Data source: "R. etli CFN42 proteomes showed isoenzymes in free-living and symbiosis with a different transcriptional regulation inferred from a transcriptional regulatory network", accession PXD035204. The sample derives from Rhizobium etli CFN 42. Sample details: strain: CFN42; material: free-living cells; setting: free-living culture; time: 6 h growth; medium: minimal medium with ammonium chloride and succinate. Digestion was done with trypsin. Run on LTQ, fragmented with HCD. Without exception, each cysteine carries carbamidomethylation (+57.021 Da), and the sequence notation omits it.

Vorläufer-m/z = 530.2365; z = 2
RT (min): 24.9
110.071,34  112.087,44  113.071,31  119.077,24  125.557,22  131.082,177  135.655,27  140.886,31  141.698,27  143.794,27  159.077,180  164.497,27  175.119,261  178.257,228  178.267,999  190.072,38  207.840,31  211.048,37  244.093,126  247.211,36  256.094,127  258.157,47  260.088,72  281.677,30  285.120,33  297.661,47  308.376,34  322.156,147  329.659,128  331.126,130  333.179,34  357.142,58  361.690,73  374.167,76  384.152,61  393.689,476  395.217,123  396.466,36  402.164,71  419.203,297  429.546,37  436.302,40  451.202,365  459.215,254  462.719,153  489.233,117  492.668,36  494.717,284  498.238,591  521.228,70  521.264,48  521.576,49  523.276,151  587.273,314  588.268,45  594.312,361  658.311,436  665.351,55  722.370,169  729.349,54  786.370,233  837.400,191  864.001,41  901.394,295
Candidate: ASDGAAQHM[Oxidation]R
Probability correct: 99%
Mass error: +2.0 ppm
Matched intensity: 75%
Bonds covered: 9 of 9
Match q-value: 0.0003
Source protein: Hypothetical conserved protein (RHE_CH02340, Q2K7R6)
Protein positions: 1997-2006
Neutral mass: 1058.458 Da
Stretches of unproven order: none
Annotated peaks: 110.07 [H immonium], 112.09 [R-NH3 immonium], 131.08 [a2], 159.08 [b2], 175.12 [y1], 244.09 [internal DGA], 256.09 [b3-H2O], 258.16 [y2-CH4SO], 260.09 [internal SDG], 297.66 [y5-CH4SO²⁺], 322.16 [y2], 329.66 [y5²⁺], 331.13 [b4], 361.69 [y7-CH4SO²⁺], 374.17 [a5], 384.15 [b5-H2O], 393.69 [y7²⁺], 395.22 [y3-CH4SO], 402.16 [b5], 419.20 [y8-CH4SO²⁺], 451.20 [y8²⁺], 459.22 [y3], 462.72 [y9-CH4SO²⁺], 494.72 [y9²⁺], 498.24 [precursor-CH4SO²⁺], 521.23 [precursor-H2O²⁺], 523.28 [y4-CH4SO], 587.27 [y4], 594.31 [y5-CH4SO], 658.31 [y5], 665.35 [y6-CH4SO], 722.37 [y7-CH4SO], 729.35 [y6], 786.37 [y7], 837.40 [y8-CH4SO], 901.39 [y8]